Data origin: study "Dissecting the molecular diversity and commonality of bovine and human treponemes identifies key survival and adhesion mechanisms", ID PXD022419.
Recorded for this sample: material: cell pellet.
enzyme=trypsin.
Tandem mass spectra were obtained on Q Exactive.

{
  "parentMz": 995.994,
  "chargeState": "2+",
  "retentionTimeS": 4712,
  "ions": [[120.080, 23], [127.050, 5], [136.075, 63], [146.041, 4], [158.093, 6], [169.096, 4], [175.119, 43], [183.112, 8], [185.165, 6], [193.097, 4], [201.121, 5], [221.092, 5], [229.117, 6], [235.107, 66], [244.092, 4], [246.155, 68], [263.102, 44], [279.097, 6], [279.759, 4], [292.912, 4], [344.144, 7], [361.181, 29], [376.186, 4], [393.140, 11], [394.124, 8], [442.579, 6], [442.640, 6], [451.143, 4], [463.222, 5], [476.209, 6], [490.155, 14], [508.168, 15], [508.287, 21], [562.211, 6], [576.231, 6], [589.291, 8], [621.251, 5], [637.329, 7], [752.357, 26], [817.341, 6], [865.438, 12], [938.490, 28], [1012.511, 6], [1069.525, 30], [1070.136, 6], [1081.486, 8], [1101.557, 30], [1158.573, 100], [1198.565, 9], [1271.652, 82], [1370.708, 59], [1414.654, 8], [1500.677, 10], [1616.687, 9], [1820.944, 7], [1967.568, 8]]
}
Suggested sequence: GGYDDIVLGYSTLEGYIR
Assignment confidence: firm, 99%
Close rivals: none
Modifications: none
Elemental formula: C90H135N21O30
Cleavages seen: 10 of 17
Source protein: Aldose 1-epimerase (HMPREF9195_00220, A0AA87NNG7)
Labelled peaks: 136.075: Y immonium, 158.093: y1-17, 175.119: y1, 193.097: internal GY-28, 201.121: internal DI-28, 221.092: internal GY, 229.117: internal DI, 279.097: internal YD, 344.144: internal DDI, 393.140: b4, 394.124: internal YDD, 451.143: internal GYDD, 463.222: internal LEGY, 490.155: b5-18, 508.168: b5, 508.287: y4, 621.251: b6, 637.329: y5, 938.490: y8, 1101.557: y9, 1158.573: y10, 1271.652: y11
Apparently also in the isolation window: DFLDSTNEGFLYLDDAR [z=2] - 246.155: y2, 263.102: b2, 361.181: y3, 376.186: b3, 476.209: y4, 589.291: y5, 752.357: y6, 865.438: y7, 1012.511: y8, 1069.525: y9, 1198.565: y10